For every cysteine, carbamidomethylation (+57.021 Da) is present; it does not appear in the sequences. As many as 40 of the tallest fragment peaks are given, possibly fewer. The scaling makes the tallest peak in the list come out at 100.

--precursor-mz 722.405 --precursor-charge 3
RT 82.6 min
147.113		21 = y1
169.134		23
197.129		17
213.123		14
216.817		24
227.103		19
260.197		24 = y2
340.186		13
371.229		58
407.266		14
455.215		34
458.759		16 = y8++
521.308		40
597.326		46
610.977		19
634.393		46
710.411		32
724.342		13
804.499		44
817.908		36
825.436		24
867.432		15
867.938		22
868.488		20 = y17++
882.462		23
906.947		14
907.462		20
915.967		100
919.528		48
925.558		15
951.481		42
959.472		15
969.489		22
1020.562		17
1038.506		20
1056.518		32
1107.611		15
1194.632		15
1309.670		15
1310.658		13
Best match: TSQLLLTGAHGAVPPAYEVLK
Assignment confidence: uncertain, 60%

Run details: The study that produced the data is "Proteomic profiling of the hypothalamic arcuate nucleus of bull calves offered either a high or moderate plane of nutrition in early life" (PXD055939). Organism of origin: Bos taurus. Experimental condition: material: hypothalamic arcuate nucleus. Enzyme: trypsin. Fragmentation: HCD; instrument: Q Exactive HF.